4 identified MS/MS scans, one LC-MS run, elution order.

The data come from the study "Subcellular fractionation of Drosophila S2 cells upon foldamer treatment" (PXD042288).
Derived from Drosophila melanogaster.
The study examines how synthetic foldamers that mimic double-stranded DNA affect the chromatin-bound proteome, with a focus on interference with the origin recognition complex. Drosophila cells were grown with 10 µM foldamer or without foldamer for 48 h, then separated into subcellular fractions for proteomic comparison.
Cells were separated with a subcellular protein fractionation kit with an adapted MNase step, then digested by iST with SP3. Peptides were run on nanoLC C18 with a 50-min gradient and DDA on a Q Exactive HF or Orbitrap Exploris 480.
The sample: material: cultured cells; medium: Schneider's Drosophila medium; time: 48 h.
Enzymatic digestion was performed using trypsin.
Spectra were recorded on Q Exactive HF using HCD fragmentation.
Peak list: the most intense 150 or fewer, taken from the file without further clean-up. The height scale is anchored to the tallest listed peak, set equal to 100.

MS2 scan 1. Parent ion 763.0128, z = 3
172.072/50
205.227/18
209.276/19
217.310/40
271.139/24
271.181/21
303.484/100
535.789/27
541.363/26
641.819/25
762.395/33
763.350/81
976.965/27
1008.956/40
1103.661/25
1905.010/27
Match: GNVEEDDM(ox)VPDREEDIRPR
Posterior probability: 90%
Peaks accounted for:
172.072 → b2
271.139 → b3
271.181 → y4 2+
535.789 → y8 2+
541.363 → y4
641.819 → y10 2+
1008.956 → y16 2+

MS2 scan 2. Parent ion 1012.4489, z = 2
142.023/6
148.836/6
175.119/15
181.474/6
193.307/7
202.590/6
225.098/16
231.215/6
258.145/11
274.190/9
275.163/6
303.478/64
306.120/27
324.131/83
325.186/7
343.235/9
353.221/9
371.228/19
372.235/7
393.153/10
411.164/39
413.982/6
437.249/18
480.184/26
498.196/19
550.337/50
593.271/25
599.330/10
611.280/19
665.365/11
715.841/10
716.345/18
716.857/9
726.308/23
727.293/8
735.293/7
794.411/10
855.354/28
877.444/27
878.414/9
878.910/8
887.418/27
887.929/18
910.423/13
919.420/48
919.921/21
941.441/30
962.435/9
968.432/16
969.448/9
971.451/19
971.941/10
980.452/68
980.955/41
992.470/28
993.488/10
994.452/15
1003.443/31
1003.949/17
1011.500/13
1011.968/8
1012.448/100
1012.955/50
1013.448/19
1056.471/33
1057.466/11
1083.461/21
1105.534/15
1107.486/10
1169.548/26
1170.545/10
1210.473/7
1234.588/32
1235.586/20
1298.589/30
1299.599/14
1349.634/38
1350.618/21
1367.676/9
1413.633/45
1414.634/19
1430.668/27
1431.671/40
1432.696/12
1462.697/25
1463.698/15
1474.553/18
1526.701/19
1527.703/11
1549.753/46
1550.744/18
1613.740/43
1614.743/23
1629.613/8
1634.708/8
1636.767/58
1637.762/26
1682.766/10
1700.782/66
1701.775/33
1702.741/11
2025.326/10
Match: DAHSSLDELDM(ox)EDLYVR
Posterior probability: 99%
Peaks accounted for:
175.119 → y1
225.098 → internal HS
274.190 → y2
306.120 → b3-H2O
324.131 → b3
393.153 → b4-H2O
411.164 → b4
437.249 → y3
480.184 → b5-H2O
498.196 → b5
550.337 → y4
593.271 → b6-H2O
611.280 → b6
665.365 → y5
726.308 → b7
794.411 → y6
855.354 → b8
877.444 → y7-CH4SO
887.418 → y15-CH4SO 2+
910.423 → y15-H2O 2+
919.420 → y15 2+
919.921 → y15 2+ iso1
941.441 → y7
968.432 → b9
980.452 → prec-CH4SO 2+
980.955 → prec-CH4SO 2+ iso1
992.470 → y8-CH4SO
1003.443 → prec-H2O 2+
1003.949 → prec-H2O 2+ iso1
1012.448 → prec 2+
1012.955 → prec 2+ iso1
1013.448 → prec 2+ iso2
1056.471 → y8
1057.466 → y8 iso1
1083.461 → b10
1169.548 → y9
1170.545 → y9 iso1
1298.589 → y10
1299.599 → y10 iso1
1349.634 → y11-CH4SO
1413.633 → y11
1414.634 → y11 iso1
1474.553 → b13
1526.701 → y12
1527.703 → y12 iso1
1613.740 → y13
1614.743 → y13 iso1
1636.767 → y14-CH4SO
1637.762 → y14-CH4SO iso1
1682.766 → y14-H2O
1700.782 → y14
1701.775 → y14 iso1

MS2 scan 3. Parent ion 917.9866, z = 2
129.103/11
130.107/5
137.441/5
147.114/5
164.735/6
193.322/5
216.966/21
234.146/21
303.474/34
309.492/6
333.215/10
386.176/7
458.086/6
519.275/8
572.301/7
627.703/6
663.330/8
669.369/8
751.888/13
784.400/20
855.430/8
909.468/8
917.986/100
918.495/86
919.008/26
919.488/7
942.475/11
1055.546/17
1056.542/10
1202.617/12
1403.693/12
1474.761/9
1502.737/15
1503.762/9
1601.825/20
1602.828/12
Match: RNDAVIDASLFSNVVSK
Posterior probability: 99%
Peaks accounted for:
129.103 → y1-H2O
147.114 → y1
234.146 → y2
333.215 → y3
386.176 → b3
519.275 → b10-H2O 2+
669.369 → b6
751.888 → b14 2+
784.400 → b7
855.430 → b8
909.468 → prec-NH3 2+
917.986 → prec 2+
918.495 → prec 2+ iso1
942.475 → b9
1055.546 → b10
1056.542 → b10 iso1
1202.617 → b11
1403.693 → b13
1474.761 → a14
1502.737 → b14
1601.825 → b15
1602.828 → b15 iso1

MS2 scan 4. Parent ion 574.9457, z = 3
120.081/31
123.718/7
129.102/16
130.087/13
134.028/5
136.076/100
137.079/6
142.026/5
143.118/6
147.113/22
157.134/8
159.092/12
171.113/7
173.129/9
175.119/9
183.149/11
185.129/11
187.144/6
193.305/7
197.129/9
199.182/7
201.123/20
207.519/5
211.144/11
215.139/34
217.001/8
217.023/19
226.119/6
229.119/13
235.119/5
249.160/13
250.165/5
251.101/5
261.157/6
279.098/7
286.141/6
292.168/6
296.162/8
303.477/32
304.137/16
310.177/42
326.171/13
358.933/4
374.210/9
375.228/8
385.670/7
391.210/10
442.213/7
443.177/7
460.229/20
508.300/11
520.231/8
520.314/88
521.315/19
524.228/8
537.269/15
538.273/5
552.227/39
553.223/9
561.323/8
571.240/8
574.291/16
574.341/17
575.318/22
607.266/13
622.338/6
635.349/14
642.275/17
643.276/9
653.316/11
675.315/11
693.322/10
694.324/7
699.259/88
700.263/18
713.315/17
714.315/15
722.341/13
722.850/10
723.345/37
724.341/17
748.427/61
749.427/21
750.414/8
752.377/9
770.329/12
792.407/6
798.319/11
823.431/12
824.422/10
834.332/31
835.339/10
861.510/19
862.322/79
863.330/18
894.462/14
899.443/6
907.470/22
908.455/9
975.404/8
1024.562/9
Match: RSFC[+58.0055]M[+15.9949]YILDPIYK
Posterior probability: 90%
Peaks accounted for:
120.081 → imm. F
129.102 → y1-H2O
130.087 → y1-NH3
136.076 → imm. Y
137.079 → imm. Y iso1
147.113 → y1
183.149 → internal PI-CO
201.123 → internal LD-CO
211.144 → internal PI
229.119 → internal LD
292.168 → y2-H2O
310.177 → y2
326.171 → internal LDP
374.210 → internal PIY
391.210 → b3
520.314 → y4
521.315 → y4 iso1
524.228 → a4
552.227 → b4
635.349 → y5
642.275 → b10-NH3 2+
699.259 → b5
700.263 → b5 iso1
748.427 → y6
749.427 → y6 iso1
834.332 → a6
835.339 → a6 iso1
861.510 → y7
862.322 → b6
863.330 → b6 iso1
975.404 → b7